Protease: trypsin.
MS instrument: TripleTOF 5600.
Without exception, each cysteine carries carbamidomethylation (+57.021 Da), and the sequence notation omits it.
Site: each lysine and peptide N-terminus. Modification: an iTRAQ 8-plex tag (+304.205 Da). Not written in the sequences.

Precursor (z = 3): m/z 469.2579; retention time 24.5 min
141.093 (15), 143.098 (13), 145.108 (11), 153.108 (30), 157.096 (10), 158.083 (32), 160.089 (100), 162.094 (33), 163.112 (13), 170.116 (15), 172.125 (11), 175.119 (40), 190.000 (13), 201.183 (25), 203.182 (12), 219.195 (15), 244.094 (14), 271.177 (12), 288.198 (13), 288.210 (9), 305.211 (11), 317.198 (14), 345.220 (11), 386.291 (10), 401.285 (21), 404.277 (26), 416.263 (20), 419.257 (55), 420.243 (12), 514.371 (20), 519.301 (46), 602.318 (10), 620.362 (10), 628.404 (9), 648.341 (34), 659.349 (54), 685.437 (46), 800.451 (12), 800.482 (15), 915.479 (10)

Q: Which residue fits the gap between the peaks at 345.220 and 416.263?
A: Observed difference: 71.043. Matching residue: alanine (A). Residue mass: 71.037.

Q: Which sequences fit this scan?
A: {"VDEVGGEALGR": "very strong"}

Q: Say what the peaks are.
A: y1 at 175.119, tag ion at 305.211, y3 at 345.220, b1 at 404.277, y4 at 416.263, b2 at 519.301, y6 at 602.318, a3 at 620.362, b3 at 648.341, y7 at 659.349

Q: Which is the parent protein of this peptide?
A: Hemoglobin fetal subunit beta (P02081, Bos taurus), residues 19 to 29; number of other genes with the same peptide: 1.